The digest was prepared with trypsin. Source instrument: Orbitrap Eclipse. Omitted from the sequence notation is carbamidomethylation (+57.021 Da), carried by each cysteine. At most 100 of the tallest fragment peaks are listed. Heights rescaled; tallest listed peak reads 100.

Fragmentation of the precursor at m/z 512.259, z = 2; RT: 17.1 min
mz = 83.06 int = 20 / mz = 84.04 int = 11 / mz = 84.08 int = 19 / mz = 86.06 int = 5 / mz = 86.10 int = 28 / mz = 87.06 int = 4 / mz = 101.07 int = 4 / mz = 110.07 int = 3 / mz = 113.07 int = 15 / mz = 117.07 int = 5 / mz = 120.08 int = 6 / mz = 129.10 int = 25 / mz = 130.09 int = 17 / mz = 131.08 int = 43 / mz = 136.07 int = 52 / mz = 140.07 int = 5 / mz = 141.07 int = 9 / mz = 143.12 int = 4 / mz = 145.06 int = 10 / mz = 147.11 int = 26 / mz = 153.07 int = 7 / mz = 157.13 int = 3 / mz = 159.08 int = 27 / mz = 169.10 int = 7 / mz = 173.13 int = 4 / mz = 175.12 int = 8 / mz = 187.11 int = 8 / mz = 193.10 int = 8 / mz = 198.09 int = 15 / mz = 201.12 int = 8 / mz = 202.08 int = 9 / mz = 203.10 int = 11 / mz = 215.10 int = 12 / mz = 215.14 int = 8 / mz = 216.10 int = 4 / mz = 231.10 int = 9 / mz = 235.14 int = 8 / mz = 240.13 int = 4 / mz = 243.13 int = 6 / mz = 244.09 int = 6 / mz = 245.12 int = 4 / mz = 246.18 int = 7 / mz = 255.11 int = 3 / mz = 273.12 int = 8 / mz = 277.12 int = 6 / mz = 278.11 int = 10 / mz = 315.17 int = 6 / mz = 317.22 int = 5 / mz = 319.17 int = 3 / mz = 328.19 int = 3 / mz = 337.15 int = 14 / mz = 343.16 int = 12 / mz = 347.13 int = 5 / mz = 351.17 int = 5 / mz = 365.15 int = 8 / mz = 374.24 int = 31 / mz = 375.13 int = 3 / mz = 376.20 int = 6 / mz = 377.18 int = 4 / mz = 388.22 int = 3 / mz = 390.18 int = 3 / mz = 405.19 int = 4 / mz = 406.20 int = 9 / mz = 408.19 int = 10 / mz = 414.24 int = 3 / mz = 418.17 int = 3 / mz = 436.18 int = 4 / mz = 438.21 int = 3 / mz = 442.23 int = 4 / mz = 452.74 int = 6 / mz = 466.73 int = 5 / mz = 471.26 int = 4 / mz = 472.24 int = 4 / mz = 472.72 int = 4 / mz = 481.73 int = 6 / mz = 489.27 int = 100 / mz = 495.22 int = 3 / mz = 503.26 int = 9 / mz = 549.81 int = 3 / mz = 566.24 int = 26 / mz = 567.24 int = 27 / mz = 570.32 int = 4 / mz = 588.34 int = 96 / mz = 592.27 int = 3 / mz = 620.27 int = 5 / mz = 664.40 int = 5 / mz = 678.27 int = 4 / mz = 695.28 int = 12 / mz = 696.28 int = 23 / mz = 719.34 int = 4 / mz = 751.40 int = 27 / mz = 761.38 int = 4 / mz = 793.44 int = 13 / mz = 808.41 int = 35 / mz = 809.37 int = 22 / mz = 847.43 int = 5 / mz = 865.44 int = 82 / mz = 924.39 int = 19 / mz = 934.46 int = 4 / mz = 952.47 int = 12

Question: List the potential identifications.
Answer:
1) ASGGYVN(deam)GAVK (99%)

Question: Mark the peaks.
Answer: y1 147.11, y2 246.18, y3 317.22, y4 374.24, y5 489.27, y6 588.34, y7 751.40, y7(2+) 376.20, y8 808.41, y9 865.44, y10 952.47, b2 159.08, b3 216.10, b4 273.12, b5 436.18, y1-H2O 129.10, y1-NH3 130.09, y5-NH3 472.24, y10-H2O 934.46, b2-H2O 141.07, b3-H2O 198.09, b4-H2O 255.11, b5-H2O 418.17, a2 131.08, a4 245.12, a5 408.19, precursor-H2O(2+) 503.26, int SG-CO 117.07, int SG 145.06, int VN(deam)-CO 187.11, int SGG 202.08, int VN(deam) 215.10, int N(deam)GA 244.09, int GGY 278.11, int VN(deam)GA 343.16, int SGGY 365.15, int GGYV 377.18, K-NH3 immonium 84.08, Y immonium 136.07